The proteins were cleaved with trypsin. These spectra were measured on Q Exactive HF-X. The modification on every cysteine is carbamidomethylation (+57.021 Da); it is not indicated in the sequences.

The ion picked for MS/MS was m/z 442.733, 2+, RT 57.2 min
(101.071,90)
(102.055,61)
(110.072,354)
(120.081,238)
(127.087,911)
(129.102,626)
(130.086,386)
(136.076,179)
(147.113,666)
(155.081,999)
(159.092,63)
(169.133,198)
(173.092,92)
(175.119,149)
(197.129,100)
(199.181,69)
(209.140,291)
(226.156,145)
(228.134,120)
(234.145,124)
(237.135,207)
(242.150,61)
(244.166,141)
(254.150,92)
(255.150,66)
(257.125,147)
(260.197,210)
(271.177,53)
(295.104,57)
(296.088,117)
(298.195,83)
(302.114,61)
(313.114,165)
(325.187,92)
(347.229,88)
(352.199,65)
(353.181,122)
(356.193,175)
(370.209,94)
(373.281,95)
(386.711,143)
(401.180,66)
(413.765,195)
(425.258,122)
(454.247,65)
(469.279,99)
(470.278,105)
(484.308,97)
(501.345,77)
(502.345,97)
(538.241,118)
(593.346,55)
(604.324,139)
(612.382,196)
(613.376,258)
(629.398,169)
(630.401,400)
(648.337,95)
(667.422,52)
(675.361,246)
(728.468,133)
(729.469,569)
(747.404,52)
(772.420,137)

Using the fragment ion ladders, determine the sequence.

The precursor is at m/z 442.733, its charge is 2+, and its neutral mass is 883.451 Da.

y series read C-terminus first; origin at water plus a proton (19.018):
y1 147.113: +128.095 = K
y2 234.145: +87.032 = S
y3 347.229: +113.084 = L/I
y5 648.337: +301.108 = a gap that could be D + W
y6 747.404: +99.067 = V
Taking the last y ion from MH+ leaves 137.05 = H

b ladder, read from the N-terminal end, beginning with a proton (1.007):
b2 237.135: +236.128 = a gap that could be H + V
b4 538.241: +301.106 = a gap that could be D + W
From: last b ion; to: whole peptide (MH+ - H2O); difference: 328.21 = residues left unassigned

Sequence with mass gaps: HV(301.106 Da)LSK. I and L are not distinguished.

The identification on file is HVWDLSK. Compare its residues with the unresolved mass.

301.106 Da is WD, whose residues add up to 301.106.
Whole peptide: calculated 883.455 Da, measured 883.451.

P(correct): 0.98
Peak assignments: imm. H 110.072, y1-H2O 129.102, y1-NH3 130.086, y1 147.113, imm. W 159.092, a2 209.140, y2 234.145, b2 237.135, y3 347.229, internal VWD 401.180, b4 538.241, y5 648.337, y6 747.404